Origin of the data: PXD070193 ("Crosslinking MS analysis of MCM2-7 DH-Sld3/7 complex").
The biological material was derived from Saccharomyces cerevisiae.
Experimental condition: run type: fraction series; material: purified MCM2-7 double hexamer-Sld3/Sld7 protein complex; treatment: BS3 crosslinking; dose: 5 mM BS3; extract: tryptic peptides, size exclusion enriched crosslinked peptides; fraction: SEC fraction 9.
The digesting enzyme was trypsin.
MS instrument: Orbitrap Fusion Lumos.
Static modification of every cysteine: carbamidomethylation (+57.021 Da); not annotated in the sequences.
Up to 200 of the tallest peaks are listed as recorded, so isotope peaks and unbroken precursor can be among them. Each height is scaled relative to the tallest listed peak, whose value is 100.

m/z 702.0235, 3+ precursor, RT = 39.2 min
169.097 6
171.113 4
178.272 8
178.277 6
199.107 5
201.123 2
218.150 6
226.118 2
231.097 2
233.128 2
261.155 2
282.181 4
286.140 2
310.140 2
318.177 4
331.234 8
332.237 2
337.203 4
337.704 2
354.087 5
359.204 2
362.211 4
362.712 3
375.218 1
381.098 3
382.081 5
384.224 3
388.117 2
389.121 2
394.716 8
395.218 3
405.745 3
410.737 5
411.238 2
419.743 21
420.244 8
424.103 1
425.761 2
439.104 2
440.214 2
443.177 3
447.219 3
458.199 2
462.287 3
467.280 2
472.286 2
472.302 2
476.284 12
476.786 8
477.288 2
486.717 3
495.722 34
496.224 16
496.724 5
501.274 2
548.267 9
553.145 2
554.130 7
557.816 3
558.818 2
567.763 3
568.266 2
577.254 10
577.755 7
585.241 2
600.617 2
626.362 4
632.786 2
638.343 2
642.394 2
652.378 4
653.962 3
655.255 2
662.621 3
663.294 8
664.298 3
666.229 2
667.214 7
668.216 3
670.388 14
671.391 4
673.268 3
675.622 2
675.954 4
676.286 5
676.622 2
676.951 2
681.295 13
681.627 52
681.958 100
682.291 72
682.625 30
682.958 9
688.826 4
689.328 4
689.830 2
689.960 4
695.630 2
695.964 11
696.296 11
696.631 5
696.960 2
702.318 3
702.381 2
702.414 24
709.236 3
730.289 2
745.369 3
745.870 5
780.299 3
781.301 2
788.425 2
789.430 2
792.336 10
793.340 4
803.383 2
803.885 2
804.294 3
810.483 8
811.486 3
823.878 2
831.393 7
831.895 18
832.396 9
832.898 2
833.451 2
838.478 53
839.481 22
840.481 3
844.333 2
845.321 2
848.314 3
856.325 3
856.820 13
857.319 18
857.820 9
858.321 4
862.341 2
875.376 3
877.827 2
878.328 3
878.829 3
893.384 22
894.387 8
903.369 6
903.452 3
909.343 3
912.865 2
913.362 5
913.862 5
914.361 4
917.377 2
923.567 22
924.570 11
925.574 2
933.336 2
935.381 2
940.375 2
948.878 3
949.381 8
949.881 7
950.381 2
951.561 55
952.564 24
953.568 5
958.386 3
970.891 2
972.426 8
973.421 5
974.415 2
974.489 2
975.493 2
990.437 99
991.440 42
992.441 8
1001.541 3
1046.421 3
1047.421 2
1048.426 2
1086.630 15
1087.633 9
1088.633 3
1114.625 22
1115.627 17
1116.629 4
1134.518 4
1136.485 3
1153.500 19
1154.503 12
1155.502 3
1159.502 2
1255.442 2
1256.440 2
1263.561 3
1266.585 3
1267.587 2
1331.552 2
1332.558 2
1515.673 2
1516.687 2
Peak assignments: y2 +NK 261.155, y3 +G 318.177, y4 +E 447.219, y5 +T 548.267, y6 +D 663.294, y7 +E 792.336, y8 +T 893.384, y9 +P 990.437, y9++ 495.722, y10 +Y 1153.500, y10++ 577.254, y11 +I 1266.585, b3 +TTR 359.204, b4 +I 472.286, b6 +PT 670.388, b7++ +P 384.224, b8 +A 838.478, b8++ 419.743, b9 +I 951.561, b9++ 476.284, b10 +Y 1114.625, b10++ 557.816, y8-H2O 875.376, y9-H2O 972.426, y9-H2O++ 486.717, b6-H2O 652.378, b7-H2O++ 375.218, b8-H2O++ 410.737, b9-H2O++ 467.280, a6 642.394, a8 810.483, a9 923.567, a10 1086.630, internal-PA 169.097, internal-PT-CO 171.113, internal-PT 199.107, internal-TE 231.097, internal-PAI 282.181, internal-PTED 443.177, internal-PTEDTE 673.268, b8-H2O++ isotope 411.238, b8++ isotope 420.244, b9++ isotope 476.786, b9++ 2nd isotope 477.288, y9++ isotope 496.224, y9++ 2nd isotope 496.724, y10++ isotope 577.755, y6 isotope 664.298, b6 isotope 671.391, y7 isotope 793.340, a8 isotope 811.486, b8 isotope 839.481, b8 2nd isotope 840.481, y8 isotope 894.387, a9 isotope 924.570, a9 2nd isotope 925.574, b9 isotope 952.564, b9 2nd isotope 953.568, y9-H2O isotope 973.421, y9-H2O 2nd isotope 974.415, y9 isotope 991.440, y9 2nd isotope 992.441, a10 isotope 1087.633, a10 2nd isotope 1088.633, b10 isotope 1115.627, b10 2nd isotope 1116.629, y10 isotope 1154.503, y10 2nd isotope 1155.502, y11 isotope 1267.587
Interpretation: TTRIPTPAIYPTEDTEGNK
Certainty: high, 99%
Molecular formula: C91H146N24O33
Theoretical neutral mass: 2103.0484 Da
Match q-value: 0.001
Observed mass: 2103.049 Da
Peptide ends: one end was not made by the enzyme
Stretches of unproven order: T1-R3, P5-T6, N18-K19